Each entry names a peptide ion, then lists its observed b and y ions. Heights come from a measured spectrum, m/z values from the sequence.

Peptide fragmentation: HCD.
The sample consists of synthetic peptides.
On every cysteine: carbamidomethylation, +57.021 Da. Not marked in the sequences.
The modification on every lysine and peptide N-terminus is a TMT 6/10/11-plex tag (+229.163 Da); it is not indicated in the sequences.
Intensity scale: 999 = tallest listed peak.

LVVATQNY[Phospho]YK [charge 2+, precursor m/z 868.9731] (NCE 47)
343.254, 999 (b1)
376.276, 240 (y1)
442.323, 569 (b2)
539.339, 100 (y2)
541.391, 230 (b3)
612.428, 120 (b4)
713.476, 30 (b5)
782.369, 10 (y3)
841.534, 10 (b6)
896.412, 20 (y4)

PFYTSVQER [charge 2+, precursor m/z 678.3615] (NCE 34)
175.119, 999 (y1)
304.162, 70 (y2)
327.223, 20 (b1)
432.220, 60 (y3)
474.291, 290 (b2)
531.289, 60 (y4)
618.321, 130 (y5)
637.355, 260 (b3)
719.368, 230 (y6)
738.402, 180 (b4)
825.434, 350 (b5)
882.432, 200 (y7)
924.503, 200 (b6)
1029.500, 120 (y8)
1052.561, 190 (b7)
1181.604, 240 (b8)

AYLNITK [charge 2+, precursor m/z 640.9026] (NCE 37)
301.207, 999 (b1)
376.276, 609 (y1)
464.271, 969 (b2)
477.323, 859 (y2)
577.355, 569 (b3)
590.407, 380 (y3)
691.398, 849 (b4)
704.450, 669 (y4)
804.482, 400 (b5)
817.534, 410 (y5)
905.529, 160 (b6)
980.598, 420 (y6)

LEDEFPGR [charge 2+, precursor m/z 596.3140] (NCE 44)
175.119, 729 (y1)
232.140, 30 (y2)
329.193, 460 (y3)
343.254, 250 (b1)
472.297, 210 (b2)
476.262, 460 (y4)
587.324, 999 (b3)
605.304, 539 (y5)
716.366, 829 (b4)
720.331, 120 (y6)
849.374, 100 (y7)
863.435, 210 (b5)